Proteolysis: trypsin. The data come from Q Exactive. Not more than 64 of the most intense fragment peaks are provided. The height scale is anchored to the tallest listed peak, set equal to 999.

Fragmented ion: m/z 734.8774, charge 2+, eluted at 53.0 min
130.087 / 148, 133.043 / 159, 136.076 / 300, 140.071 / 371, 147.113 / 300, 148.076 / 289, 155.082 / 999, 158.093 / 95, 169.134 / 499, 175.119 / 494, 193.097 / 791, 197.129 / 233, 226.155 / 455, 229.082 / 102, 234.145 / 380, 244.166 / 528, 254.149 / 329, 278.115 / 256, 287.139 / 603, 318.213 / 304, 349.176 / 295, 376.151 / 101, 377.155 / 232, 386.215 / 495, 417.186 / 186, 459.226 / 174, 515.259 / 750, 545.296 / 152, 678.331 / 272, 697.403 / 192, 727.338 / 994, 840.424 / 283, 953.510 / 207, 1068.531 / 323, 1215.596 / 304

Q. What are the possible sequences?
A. GPVFDLLPDEPNR 99%

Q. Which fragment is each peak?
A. 175.119 -> y_1, 386.215 -> y_3, 515.259 -> y_4, 727.338 -> y_6, 840.424 -> y_7, 953.510 -> y_8, 1068.531 -> y_9, 1215.596 -> y_10, 155.082 -> b_2, 254.149 -> b_3, 158.093 -> y_1-NH3, 226.155 -> a_3, 169.134 -> internal PV-CO, 197.129 -> internal PV, 459.226 -> internal PVFD

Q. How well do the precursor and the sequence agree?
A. Since the calculated m/z is 734.8752, the error works out to +3.0 ppm.

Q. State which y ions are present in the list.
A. y1, y3, y4, y6, y7, y8, y9 and y10.

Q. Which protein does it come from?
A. Serglycin (SRGN, F6WU42), residues 54 to 66.

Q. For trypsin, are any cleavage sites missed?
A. Missed sites: 0.